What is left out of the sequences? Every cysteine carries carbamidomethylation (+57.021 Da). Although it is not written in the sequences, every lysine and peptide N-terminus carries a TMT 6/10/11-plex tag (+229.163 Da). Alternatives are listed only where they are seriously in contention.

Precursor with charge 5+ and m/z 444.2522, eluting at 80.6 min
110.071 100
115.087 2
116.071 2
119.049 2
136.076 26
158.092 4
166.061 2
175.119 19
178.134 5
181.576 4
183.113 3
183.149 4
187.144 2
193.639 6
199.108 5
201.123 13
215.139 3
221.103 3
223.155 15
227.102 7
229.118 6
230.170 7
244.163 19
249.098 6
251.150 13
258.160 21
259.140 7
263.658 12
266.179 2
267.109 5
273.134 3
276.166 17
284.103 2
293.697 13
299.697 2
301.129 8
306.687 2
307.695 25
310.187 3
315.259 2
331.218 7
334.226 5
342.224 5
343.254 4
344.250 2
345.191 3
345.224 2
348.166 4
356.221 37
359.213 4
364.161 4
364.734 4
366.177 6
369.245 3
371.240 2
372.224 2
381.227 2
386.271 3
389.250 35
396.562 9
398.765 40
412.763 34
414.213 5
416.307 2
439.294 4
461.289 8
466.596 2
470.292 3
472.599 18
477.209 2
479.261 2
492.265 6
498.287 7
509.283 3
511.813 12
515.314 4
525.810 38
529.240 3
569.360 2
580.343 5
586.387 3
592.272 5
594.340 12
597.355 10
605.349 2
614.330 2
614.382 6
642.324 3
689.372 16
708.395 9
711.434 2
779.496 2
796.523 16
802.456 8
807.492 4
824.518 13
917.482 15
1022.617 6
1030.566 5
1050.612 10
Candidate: REVPIPEHIDIYHLTR (99%)
Chemical formula: C98[13C]4H162N27[15N]O27 | Theoretical neutral mass: 2216.2269 Da | Explained intensity: 77% | Backbone bonds with an ion: 15 of 15 | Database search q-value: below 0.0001 | Species: Mus musculus
Assignments:
110.071,immonium H
136.076,immonium Y
158.092,y1-NH3+
175.119,y1+
187.144,int LT-CO
193.639,b1++
199.108,int PE-CO
201.123,int EV-CO
215.139,int LT
223.155,int HI-CO
227.102,int PE
229.118,int EV
230.170,cleaved tag
249.098,int EH-H2O
251.150,int HI
258.160,b2++
259.140,y2-NH3+
263.658,y4++
267.109,int EH
273.134,int YH-CO
276.166,y2+
301.129,int YH
307.695,b3++
345.191,y5++
356.221,b4++
364.161,int PEH
366.177,int HID
371.240,y3-H2O+
372.224,y3-NH3+
386.271,b1+
389.250,y3+
396.562,b8+++
412.763,b5++
414.213,int IYH
461.289,b6++
472.599,b10+++
479.261,int HIDI
498.287,b2-NH3+
509.283,y4-NH3+
515.314,b2+
525.810,b7++
529.240,int DIYH
586.387,a3+
592.272,int PEHID
594.340,b8++
597.355,b3-NH3+
614.382,b3+
689.372,y5+
708.395,b10++
711.434,b4+
796.523,a5+
802.456,y6+
807.492,b5-NH3+
824.518,b5+
917.482,y7+
1022.617,a7+
1030.566,y8+
1050.612,b7+

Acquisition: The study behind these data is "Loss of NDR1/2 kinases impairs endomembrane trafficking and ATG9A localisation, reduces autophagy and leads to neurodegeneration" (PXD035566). Organism of origin: Mus musculus. Conditions of this sample: strain: C57BL/6J background; material: hippocampus; time: postnatal day 20; extract: total proteome (phospho-enrichment flow-through), high-pH reversed-phase fraction; tmt mix: 5 control and 5 Ndr1/2 double knockout hippocampi; fraction: high-pH fraction 4. The sample was digested using trypsin. Note that the data were acquired on Orbitrap Eclipse with HCD fragmentation.